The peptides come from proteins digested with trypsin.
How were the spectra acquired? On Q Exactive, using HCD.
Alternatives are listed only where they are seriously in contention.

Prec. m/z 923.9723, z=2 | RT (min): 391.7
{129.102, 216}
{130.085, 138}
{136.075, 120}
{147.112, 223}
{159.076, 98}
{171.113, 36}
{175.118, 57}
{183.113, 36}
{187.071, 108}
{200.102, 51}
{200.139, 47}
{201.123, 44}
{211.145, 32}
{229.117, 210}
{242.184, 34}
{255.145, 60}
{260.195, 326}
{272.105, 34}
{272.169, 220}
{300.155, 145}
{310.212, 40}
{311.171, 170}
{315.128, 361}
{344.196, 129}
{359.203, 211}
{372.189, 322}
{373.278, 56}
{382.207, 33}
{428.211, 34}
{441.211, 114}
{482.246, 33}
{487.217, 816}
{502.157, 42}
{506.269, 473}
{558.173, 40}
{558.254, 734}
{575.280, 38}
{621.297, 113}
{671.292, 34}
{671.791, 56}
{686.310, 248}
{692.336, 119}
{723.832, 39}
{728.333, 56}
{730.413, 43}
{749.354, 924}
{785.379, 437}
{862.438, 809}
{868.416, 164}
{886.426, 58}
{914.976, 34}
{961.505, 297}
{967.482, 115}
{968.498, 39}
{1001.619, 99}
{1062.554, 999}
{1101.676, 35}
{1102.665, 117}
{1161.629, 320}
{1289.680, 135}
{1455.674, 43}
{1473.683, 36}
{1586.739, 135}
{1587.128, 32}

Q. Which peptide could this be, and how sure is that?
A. [Gln->pyro-Glu]-QFIDAQVTVIGADFSPR - near certain

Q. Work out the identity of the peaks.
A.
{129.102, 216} ?
{130.085, 138} ?
{136.075, 120} ?
{147.112, 223} ?
{159.076, 98} internal DA-CO
{171.113, 36} internal IG
{175.118, 57} y1+
{183.113, 36} internal VT-H2O
{187.071, 108} internal DA
{200.102, 51} internal AQ
{200.139, 47} ?
{201.123, 44} internal VT
{211.145, 32} ?
{229.117, 210} internal ID
{242.184, 34} ?
{255.145, 60} y2-NH3+
{260.195, 326} ?
{272.105, 34} ?
{272.169, 220} y2+
{300.155, 145} internal IDA
{310.212, 40} ?
{311.171, 170} ?
{315.128, 361} internal DAQ
{344.196, 129} a3+
{359.203, 211} y3+
{372.189, 322} b3+
{373.278, 56} ?
{382.207, 33} ?
{428.211, 34} internal IDAQ
{441.211, 114} ?
{482.246, 33} ?
{487.217, 816} b4+
{502.157, 42} ?
{506.269, 473} y4+
{558.173, 40} ?
{558.254, 734} b5+
{575.280, 38} ?
{621.297, 113} y5+
{671.292, 34} ?
{671.791, 56} ?
{686.310, 248} b6+
{692.336, 119} y6+
{723.832, 39} ?
{728.333, 56} ?
{730.413, 43} ?
{749.354, 924} y7+
{785.379, 437} b7+
{862.438, 809} y8+
{868.416, 164} b8-H2O+
{886.426, 58} b8+
{914.976, 34} ?
{961.505, 297} y9+
{967.482, 115} b9-H2O+
{968.498, 39} ?
{1001.619, 99} ?
{1062.554, 999} y10+
{1101.676, 35} ?
{1102.665, 117} ?
{1161.629, 320} y11+
{1289.680, 135} y12+
{1455.674, 43} ?
{1473.683, 36} ?
{1586.739, 135} ?
{1587.128, 32} ?